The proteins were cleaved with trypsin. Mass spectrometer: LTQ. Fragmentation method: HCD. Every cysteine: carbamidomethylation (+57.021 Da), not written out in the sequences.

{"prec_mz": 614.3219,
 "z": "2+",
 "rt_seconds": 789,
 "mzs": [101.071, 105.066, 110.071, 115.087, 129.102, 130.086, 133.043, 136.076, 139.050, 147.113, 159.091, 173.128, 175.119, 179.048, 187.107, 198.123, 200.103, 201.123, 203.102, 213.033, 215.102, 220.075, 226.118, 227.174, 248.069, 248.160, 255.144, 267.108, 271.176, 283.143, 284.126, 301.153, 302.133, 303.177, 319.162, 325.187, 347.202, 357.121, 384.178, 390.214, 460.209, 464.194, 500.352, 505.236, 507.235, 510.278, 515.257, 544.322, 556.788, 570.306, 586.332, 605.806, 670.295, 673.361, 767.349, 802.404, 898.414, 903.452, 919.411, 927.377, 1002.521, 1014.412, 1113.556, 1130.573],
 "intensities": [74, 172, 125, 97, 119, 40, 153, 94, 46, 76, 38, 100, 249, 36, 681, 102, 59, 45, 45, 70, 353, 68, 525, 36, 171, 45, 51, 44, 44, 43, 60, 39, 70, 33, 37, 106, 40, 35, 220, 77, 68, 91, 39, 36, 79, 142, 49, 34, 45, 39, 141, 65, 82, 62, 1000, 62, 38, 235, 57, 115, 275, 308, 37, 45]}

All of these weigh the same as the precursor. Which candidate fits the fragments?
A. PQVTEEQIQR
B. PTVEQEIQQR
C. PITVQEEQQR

PQVTEEQIQR (A).

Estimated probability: 0.99
Peak labels:
m/z 101.071: imm. Q
m/z 175.119: y1
m/z 198.123: a2
m/z 226.118: b2
m/z 303.177: y2
m/z 325.187: b3
m/z 544.322: y4
m/z 556.788: y9-18^2
m/z 605.806: precursor-17^2
m/z 673.361: y5
m/z 802.404: y6
m/z 903.452: y7
m/z 1002.521: y8
m/z 1113.556: y9-17
m/z 1130.573: y9